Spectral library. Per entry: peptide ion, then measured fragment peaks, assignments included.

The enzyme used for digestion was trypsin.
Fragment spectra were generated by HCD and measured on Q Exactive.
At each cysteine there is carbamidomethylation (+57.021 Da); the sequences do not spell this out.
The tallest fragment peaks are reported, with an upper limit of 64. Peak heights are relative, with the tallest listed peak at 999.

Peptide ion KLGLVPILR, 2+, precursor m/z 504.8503
70.066 ... 66 = imm(P)
72.081 ... 58 = imm(V)
73.047 ... 57
74.061 ... 14
84.045 ... 15
84.081 ... 792 = imm(K-NH3)
85.279 ... 23
86.097 ... 397 = imm(L/I)
91.058 ... 92
98.061 ... 65
101.108 ... 100 = a1
102.055 ... 23
102.092 ... 39
110.071 ... 15
112.087 ... 15 = imm(R-NH3)
120.081 ... 74
123.117 ... 15
129.102 ... 999
130.086 ... 24
136.076 ... 56
141.066 ... 13
143.118 ... 24
147.113 ... 25
149.045 ... 21
158.092 ... 18 = y1-NH3
159.077 ... 27
167.055 ... 59
171.113 ... 17
173.129 ... 14
175.119 ... 121 = y1
183.149 ... 29
187.071 ... 16
190.053 ... 150
197.165 ... 137
199.180 ... 14
201.123 ... 19
211.144 ... 33
214.191 ... 37 = a2
224.176 ... 32 = b2-H2O
225.160 ... 25 = b2-NH3
233.165 ... 22
242.186 ... 44 = b2
244.165 ... 13
271.176 ... 31 = y2-NH3
284.197 ... 16 = internal-LGL
288.203 ... 72 = y2
299.208 ... 15 = b3
324.228 ... 15 = internal-PIL
359.028 ... 24
360.164 ... 23
384.296 ... 28
400.984 ... 71
418.995 ... 197
481.314 ... 52 = y4-NH3
483.366 ... 15
496.338 ... 21 = parent-NH3²⁺
498.340 ... 127 = y4
597.408 ... 104 = y5
705.353 ... 35
710.489 ... 28 = y6
767.513 ... 546 = y7
818.435 ... 31
880.598 ... 190 = y8
890.578 ... 19
How sure: high